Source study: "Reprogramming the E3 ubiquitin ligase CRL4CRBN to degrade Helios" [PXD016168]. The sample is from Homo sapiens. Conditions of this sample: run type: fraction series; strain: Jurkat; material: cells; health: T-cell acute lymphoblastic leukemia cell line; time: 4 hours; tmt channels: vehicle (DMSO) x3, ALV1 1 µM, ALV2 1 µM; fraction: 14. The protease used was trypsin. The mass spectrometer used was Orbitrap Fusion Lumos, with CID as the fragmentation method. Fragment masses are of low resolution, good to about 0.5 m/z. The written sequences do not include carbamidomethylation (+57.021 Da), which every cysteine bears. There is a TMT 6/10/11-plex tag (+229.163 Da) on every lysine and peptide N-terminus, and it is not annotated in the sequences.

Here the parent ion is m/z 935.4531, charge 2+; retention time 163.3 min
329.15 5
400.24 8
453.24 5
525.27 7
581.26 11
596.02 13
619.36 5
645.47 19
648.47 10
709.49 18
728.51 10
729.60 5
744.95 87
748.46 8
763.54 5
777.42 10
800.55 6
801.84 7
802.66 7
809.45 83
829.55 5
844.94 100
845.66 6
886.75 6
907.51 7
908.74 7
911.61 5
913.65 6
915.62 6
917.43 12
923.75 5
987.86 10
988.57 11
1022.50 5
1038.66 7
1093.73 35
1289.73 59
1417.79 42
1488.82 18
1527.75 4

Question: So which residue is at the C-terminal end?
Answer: Y (tyrosine).

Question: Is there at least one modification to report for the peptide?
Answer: Nope.

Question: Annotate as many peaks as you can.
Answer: y4 = 453.24 | y5 = 581.26 | y7 = 777.42 | y13 = 1527.75 | b3 = 619.36 | b4 = 748.46 | b7 = 1093.73 | b9 = 1289.73 | b10 = 1417.79 | b11 = 1488.82 | b5-H2O = 845.66

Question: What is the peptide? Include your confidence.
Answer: LYLEDDDPVQAEAY
Match confidence: 99%